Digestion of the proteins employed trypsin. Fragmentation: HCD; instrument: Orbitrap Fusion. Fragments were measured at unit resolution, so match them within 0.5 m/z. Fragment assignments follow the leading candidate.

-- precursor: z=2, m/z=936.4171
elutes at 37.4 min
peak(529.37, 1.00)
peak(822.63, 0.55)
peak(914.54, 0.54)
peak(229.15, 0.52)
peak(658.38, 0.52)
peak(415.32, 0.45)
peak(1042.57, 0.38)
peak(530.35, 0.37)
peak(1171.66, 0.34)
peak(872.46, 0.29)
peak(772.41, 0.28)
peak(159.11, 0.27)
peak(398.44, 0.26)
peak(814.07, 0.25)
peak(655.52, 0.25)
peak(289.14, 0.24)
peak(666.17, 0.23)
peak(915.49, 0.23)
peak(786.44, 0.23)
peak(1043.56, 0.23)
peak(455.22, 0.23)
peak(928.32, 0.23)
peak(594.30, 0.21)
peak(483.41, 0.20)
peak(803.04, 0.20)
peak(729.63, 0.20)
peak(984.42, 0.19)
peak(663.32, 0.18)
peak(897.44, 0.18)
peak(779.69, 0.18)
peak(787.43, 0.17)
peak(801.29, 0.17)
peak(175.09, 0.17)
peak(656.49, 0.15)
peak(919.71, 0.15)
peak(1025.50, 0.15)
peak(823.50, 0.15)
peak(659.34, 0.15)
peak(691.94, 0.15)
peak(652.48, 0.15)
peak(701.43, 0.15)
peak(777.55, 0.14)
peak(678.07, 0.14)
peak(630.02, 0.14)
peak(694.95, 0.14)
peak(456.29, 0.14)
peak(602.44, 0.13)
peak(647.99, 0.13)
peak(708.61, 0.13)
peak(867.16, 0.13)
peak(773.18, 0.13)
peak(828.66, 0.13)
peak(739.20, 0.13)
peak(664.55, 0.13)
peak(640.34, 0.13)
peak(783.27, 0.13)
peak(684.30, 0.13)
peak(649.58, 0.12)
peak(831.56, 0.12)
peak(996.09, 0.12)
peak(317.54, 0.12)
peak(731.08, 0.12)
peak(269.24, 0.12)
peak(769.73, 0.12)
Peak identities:
159.11  imm W
175.09  y1
229.15  b2
415.32  b3
455.22  b4-NH3
529.37  y5
530.35  y5 isotope
640.34  y6-H2O
658.38  y6
659.34  y6 isotope
684.30  b6-NH3
701.43  b6
729.63  y13 2+
786.44  y7
822.63  y14 2+
897.44  y8-NH3
914.54  y8
915.49  y8 isotope
1025.50  y9-NH3
1042.57  y9
1043.56  y9 isotope
1171.66  y10
Candidate sequences:
1. NNWGQTEQQQEPS[+27.9949]AAR (0.85)
Formula: C76H114N26O30; Precursor mass error: +0.1 ppm; Intensity explained: 50%; Observed mass: 1870.820 Da; Order taken from the database: G4-T6, P12-A15